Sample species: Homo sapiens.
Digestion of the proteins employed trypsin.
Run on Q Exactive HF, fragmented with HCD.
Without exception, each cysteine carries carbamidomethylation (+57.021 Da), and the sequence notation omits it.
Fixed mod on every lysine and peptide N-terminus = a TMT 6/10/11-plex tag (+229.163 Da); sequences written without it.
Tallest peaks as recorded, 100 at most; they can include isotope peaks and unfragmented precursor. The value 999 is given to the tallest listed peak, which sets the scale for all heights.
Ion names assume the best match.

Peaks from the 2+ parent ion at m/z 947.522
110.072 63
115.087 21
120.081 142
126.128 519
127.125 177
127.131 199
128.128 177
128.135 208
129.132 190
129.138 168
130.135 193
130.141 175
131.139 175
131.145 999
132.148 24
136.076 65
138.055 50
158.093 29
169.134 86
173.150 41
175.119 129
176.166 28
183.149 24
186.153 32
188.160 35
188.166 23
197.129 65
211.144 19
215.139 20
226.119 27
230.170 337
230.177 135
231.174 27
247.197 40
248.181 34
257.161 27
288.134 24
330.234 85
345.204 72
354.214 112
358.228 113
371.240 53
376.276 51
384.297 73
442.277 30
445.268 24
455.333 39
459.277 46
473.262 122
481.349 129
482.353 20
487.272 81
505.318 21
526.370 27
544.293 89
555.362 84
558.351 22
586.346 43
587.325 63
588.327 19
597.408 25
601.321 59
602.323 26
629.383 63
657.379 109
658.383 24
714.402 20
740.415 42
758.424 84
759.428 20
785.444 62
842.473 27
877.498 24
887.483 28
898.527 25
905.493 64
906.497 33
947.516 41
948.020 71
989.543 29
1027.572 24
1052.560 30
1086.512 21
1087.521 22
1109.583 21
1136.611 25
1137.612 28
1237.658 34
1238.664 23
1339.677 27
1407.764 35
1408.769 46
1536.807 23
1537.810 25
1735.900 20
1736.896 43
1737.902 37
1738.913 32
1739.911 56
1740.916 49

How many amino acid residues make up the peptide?
15 residues in total.

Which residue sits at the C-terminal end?
Arginine (R).

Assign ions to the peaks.
131.145 reporter ion | 126.128 reporter ion | 230.170 intact tag | 128.135 reporter ion | 127.131 reporter ion | 130.135 reporter ion | 129.132 reporter ion | 127.125 reporter ion | 128.128 reporter ion | 131.139 reporter ion | 130.141 reporter ion | 129.138 reporter ion | 120.081 F immonium | 175.119 y1 | 358.228 b1 | 354.214 y3-17 | 657.379 b4 | 544.293 b3 | 330.234 a1 | 758.424 b5 | 555.362 y5 | 487.272 b2 | 948.020 p^2+ M+1 | 905.493 b6 | 629.383 a4 | 371.240 y3 | 459.277 a2 | 1408.769 y13 M+1 | 740.415 b5-18 | 947.516 p^2+ | 1407.764 y13 | 1237.658 y11 | 906.497 b6 M+1 | 1052.560 b7 | 442.277 y4 | 158.093 y1-17 | 989.543 y9 | 1137.612 y10 M+1 | 887.483 b6-18 | 1339.677 b10 | 842.473 y8 | 231.174 intact tag M+1 | 257.161 y2-17 | 1537.810 y14 M+1 | 1136.611 y10 | 658.383 b4 M+1 | 877.498 a6 | 132.148 reporter ion M+1 | 1238.664 y11 M+1 | 1536.807 y14 | 1109.583 b8 | 759.428 b5 M+1

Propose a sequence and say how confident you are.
{"QEGLTFFGTELAPVR": "99%"}

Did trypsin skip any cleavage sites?
No missed cleavages.

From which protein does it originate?
Pre-B-cell leukemia transcription factor-interacting protein 1 (PBXIP1, Q96AQ6), residues 597 to 611.

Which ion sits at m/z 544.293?
At m/z 544.293 the ion is b3, which denotes the first 3 residues (QEG), charge 1+.

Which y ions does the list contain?
y1, y3, y4, y5, y8, y9, y10, y11, y13 and y14.